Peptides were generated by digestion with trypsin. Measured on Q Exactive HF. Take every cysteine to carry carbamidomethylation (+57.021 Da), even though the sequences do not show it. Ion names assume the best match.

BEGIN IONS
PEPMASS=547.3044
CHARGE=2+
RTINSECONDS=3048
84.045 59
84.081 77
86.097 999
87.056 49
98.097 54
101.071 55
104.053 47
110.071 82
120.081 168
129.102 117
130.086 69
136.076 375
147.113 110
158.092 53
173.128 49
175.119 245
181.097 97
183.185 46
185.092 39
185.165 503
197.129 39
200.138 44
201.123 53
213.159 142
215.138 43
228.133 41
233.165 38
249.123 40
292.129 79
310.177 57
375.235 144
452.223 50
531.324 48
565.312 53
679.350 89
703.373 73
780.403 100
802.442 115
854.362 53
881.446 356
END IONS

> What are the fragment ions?
175.119  y1 +R
452.223  y3 +NY
565.312  y4 +L
679.350  y5 +N
780.403  y6 +T
881.446  y7 +T
213.159  b2 +VI
158.092  y1-NH3
185.165  a2
197.129  IT-H2O internal
200.138  NL-CO internal
215.138  IT internal
228.133  NL internal
86.097  immonium L/I
87.056  immonium N
136.076  immonium Y

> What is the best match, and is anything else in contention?
  VITTNLNYR (99%)

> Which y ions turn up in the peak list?
y1, y3, y4, y5, y6 and y7.

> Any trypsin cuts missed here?
Count: 0.